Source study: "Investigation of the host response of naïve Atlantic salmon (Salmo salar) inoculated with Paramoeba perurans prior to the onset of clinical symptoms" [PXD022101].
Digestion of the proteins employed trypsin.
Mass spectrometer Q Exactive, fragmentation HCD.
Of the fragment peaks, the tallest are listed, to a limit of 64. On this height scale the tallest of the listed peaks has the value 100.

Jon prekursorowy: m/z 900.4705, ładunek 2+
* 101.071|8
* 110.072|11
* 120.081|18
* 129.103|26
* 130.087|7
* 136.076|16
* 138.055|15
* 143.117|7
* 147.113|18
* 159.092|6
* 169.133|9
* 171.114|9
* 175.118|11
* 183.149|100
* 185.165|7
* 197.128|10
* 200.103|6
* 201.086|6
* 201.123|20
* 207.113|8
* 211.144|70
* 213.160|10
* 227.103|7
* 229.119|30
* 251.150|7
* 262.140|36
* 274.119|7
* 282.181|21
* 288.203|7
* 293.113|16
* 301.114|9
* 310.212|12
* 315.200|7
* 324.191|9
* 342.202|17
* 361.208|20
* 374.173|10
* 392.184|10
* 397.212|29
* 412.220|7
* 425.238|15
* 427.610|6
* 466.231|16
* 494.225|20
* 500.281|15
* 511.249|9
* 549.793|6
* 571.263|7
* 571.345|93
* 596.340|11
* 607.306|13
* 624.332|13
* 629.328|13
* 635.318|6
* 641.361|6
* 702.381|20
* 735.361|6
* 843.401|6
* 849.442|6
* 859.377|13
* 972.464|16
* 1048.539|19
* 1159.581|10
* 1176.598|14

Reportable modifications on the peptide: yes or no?
Modifications to report: none.

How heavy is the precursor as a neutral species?
1798.926 Da, from (m/z − 1.00728) × 2.

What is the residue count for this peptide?
Residues: 16.

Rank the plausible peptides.
1. PIADNLQAQFMPLVDK - almost certain, 99%

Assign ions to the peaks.
183.149 a2, 571.345 y5, 211.144 b2, 262.140 y2, 397.212 b4, 129.103 y1-H2O, 282.181 b3, 702.381 y6, 494.225 b5-NH3, 361.208 y3, 1048.539 y9, 147.113 y1, 120.081 immonium F, 425.238 PLVD internal, 1176.598 y10, 607.306 b6-NH3, 624.332 b6, 310.212 PLV internal, 596.340 a6, 213.160 LV internal, 1159.581 y10-NH3, 301.114 ADN internal, 511.249 b5, 101.071 immonium Q, 130.087 y1-NH3, 185.165 LV-CO internal, 849.442 y7, 735.361 b7-NH3, 200.103 QA internal

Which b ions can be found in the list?
b2, b3, b4, b5 and b6.

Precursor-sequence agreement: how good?
A theoretical m/z of 900.4717 puts the error at -1.3 ppm.

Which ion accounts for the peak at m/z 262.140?
mz=262.140; ion=y2; description=the last 2 residues (DK), charge 1+